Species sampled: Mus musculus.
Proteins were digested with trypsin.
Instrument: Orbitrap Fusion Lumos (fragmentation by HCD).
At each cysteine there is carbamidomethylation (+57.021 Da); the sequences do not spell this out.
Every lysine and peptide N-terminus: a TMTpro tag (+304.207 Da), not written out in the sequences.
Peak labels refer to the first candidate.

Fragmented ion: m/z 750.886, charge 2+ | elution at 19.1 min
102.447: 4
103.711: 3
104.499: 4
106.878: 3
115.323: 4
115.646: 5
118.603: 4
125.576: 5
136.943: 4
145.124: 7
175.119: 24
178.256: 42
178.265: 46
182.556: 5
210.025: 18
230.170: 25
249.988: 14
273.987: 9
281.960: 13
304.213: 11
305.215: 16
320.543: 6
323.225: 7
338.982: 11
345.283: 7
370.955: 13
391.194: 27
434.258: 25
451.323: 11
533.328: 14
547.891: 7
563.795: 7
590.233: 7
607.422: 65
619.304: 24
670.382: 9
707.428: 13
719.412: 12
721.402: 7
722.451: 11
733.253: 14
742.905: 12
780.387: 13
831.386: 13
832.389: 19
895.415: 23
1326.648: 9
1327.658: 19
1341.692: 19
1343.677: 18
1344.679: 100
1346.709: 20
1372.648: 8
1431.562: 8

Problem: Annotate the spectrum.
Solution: {"y1 +R": 175.12, "y3 +SE": 391.19, "y5 +ID": 619.30, "y7 +PD": 831.39, "b1 +E": 434.26, "b2 +V": 533.33, "b3 +H": 670.38, "b9": 1326.65, "cleaved tag": 305.22}

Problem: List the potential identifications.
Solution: EVHPDIDSER - high

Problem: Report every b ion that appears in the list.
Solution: b1, b2, b3 and b9.